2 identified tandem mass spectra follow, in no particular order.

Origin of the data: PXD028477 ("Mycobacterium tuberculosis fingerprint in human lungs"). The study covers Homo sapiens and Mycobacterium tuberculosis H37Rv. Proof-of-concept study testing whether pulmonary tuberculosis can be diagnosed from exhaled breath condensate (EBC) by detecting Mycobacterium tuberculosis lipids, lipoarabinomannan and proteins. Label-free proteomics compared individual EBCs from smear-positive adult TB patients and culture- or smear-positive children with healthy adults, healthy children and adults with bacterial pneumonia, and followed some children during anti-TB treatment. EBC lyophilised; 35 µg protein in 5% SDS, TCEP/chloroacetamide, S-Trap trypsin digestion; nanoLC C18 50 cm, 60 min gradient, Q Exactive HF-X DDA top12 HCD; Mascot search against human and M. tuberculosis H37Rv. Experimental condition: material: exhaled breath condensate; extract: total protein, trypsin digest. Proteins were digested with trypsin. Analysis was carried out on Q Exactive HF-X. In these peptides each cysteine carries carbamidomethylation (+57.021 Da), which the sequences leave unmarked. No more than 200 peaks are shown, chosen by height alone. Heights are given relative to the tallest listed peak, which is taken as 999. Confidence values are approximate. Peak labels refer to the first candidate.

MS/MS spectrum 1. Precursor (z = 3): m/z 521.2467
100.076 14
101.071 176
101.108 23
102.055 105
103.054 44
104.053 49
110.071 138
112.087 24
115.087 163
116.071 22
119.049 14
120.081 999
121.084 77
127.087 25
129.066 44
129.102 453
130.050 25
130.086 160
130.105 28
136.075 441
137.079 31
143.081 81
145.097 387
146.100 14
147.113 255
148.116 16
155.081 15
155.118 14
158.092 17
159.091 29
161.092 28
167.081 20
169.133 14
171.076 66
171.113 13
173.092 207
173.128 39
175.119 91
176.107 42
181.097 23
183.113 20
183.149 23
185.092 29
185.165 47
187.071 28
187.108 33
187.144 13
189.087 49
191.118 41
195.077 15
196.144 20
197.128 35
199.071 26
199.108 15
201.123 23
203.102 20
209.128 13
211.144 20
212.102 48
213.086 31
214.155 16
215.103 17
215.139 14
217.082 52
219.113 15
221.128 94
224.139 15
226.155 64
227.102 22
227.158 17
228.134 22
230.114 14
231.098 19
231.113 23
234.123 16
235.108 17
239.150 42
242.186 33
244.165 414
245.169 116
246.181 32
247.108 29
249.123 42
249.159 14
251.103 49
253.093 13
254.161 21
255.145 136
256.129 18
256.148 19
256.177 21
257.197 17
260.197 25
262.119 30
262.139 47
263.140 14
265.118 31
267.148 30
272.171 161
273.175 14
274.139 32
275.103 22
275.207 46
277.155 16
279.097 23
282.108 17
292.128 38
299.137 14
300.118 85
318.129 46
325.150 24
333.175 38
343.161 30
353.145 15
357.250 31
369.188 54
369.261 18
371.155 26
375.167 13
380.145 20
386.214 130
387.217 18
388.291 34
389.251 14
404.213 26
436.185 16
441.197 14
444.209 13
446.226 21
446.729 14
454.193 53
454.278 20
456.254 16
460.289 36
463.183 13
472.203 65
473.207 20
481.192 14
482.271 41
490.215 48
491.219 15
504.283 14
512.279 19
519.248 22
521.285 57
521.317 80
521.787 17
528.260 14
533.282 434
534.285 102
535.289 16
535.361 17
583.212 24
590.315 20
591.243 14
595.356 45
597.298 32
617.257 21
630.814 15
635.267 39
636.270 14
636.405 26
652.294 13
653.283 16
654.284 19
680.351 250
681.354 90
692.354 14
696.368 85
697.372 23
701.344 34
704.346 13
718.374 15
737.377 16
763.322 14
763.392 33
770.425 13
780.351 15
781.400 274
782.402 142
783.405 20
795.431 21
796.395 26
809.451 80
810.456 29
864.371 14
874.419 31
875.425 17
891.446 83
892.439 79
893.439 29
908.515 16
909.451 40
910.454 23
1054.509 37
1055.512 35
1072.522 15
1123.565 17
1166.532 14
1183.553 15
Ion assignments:
175.119,y1
272.171,y2
386.214,y3
533.282,y4
267.148,y4 2+
680.351,y5
781.400,y6
909.451,y7
1072.522,y8
173.092,b2
274.139,b3
490.215,b5
653.283,b6
158.092,y1-NH3
254.161,y2-H2O
255.145,y2-NH3
369.188,y3-NH3
763.392,y6-H2O
891.446,y7-H2O
446.226,y7-H2O 2+
1054.509,y8-H2O
1183.553,y9-H2O
155.081,b2-H2O
256.129,b3-H2O
343.161,b4-H2O
472.203,b5-H2O
635.267,b6-H2O
763.322,b7-H2O
864.371,b8-H2O
145.097,a2
161.092,int(TS-CO)
171.076,int(TS-H2O)
189.087,int(TS)
199.071,int(SE-H2O)
212.102,int(NP)
217.082,int(SE)
221.128,int(TF-CO)
230.114,int(QT)
231.113,int(TF-H2O)
234.123,int(FN-CO)
249.123,int(TF)
262.119,int(FN)
292.128,int(YQ)
300.118,int(TSE-H2O)
318.129,int(TSE)
380.145,int(SEY)
481.192,int(TSEY)
101.071,imm. Q
102.055,imm. E
112.087,imm. R-NH3
120.081,imm. F
136.075,imm. Y
121.084,imm. F isotope
137.079,imm. Y isotope
146.100,a2 isotope
256.148,y2-NH3 isotope
273.175,y2 isotope
387.217,y3 isotope
446.729,y7-H2O 2+ isotope
473.207,b5-H2O isotope
491.219,b5 isotope
534.285,y4 isotope
535.289,y4 2nd isotope
636.270,b6-H2O isotope
681.354,y5 isotope
782.402,y6 isotope
783.405,y6 2nd isotope
910.454,y7 isotope
1055.512,y8-H2O isotope
Candidates: {"TATSEYQTFFNPR": 0.99}
Share of listed intensity explained: 54%; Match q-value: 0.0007; Source protein: Prothrombin (F2, P00734); Species: Homo sapiens; Neutral mass: 1560.718 Da

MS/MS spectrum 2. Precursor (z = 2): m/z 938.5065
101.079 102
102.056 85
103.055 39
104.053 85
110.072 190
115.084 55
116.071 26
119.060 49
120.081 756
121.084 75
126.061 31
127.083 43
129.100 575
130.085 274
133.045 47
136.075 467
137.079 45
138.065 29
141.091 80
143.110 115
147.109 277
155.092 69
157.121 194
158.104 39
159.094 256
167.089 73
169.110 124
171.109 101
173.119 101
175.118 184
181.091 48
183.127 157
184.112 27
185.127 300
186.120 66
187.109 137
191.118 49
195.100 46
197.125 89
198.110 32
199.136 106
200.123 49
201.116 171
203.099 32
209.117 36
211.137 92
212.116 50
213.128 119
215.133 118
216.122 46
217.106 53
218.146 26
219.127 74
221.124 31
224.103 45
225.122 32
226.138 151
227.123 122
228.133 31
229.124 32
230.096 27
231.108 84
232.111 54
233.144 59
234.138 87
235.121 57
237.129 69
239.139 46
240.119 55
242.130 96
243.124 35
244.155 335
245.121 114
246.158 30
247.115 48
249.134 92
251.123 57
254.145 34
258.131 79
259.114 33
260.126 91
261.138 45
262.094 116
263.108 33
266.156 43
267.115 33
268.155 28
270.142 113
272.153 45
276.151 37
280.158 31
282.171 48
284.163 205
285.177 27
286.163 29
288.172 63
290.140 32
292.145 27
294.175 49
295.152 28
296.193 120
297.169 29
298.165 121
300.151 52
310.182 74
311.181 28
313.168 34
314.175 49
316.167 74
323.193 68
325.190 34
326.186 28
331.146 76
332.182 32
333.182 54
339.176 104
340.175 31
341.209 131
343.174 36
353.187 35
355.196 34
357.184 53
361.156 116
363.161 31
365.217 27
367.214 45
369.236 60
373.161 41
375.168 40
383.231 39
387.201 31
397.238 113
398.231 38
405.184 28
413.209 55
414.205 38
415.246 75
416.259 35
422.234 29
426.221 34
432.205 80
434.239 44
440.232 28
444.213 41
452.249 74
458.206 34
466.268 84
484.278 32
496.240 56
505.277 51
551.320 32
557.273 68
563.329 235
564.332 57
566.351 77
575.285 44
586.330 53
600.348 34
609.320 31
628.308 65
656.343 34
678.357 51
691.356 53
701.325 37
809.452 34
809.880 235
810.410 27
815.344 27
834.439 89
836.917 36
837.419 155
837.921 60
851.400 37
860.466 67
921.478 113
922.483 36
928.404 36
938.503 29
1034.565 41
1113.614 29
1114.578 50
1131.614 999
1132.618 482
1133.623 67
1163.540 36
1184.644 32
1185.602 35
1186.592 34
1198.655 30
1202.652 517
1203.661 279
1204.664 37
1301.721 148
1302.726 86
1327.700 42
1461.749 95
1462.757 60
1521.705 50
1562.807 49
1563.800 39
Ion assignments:
175.118,y1
416.259,y3
563.329,y4
678.357,y5
834.439,y7
921.478,y8
1034.565,y9
1131.614,y10
1202.652,y11
1301.721,y12
1461.749,y13
1562.807,y14
575.285,b5
1198.655,b12
1113.614,y10-H2O
1114.578,y10-NH3
1184.644,y11-H2O
296.193,b3-H2O
557.273,b5-H2O
656.343,b6-H2O
938.503,precursor 2+
331.146,int(CVA)
355.196,int(PLSG)
361.156,int(TCV)
375.168,int(LTC)
120.081,imm. F
121.084,imm. F isotope
564.332,y4 isotope
922.483,y8 isotope
1132.618,y10 isotope
1133.623,y10 2nd isotope
1203.661,y11 isotope
1204.664,y11 2nd isotope
1302.726,y12 isotope
1462.757,y13 isotope
1563.800,y14 isotope
Candidates: {"VTLTCVAPLSGVDFQLR": 0.99}
Share of listed intensity explained: 30%; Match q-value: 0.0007; Source protein: Alpha-1B-glycoprotein (A1BG, P04217); Species: Homo sapiens; Neutral mass: 1874.998 Da